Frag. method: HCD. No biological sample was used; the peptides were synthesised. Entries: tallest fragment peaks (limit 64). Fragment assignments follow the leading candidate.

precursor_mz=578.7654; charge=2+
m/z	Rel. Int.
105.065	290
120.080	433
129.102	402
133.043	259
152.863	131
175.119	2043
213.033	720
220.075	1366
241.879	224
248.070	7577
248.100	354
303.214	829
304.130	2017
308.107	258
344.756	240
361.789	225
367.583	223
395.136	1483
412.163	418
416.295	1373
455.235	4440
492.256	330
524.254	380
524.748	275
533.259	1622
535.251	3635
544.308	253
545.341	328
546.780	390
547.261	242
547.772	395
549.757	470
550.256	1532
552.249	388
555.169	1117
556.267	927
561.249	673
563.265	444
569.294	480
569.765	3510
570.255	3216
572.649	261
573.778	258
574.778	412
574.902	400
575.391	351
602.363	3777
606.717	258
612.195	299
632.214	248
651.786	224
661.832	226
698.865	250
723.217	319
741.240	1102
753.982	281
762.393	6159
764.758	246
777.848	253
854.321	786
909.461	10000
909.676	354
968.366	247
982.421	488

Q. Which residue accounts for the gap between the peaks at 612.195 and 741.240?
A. Spacing 129.045 -> glutamate (E), residue mass 129.043.

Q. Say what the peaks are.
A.
y1	175.119
y2	303.214
y3	416.295
y4	545.341
y5	602.363
y6	762.393
y7	909.461
y7++	455.235
y8++	535.251
b2	248.070
b3	395.136
b4	555.169
b5	612.195
b6	741.240
b7	854.321
b8	982.421
b6-H2O	723.217
a2	220.075
precursor-H2O++	569.765
precursor-NH3++	570.255
int C[+57.0215]F	308.107
Imm-F	120.080
Imm-C(cam)	133.043

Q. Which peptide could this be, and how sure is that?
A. SC[+57.0215]FC[+57.0215]GELKR
Match probability: 99%

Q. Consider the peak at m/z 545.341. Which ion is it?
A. The peak at m/z 545.341 belongs to y4, i.e. the last 4 residues (ELKR), charge 1+.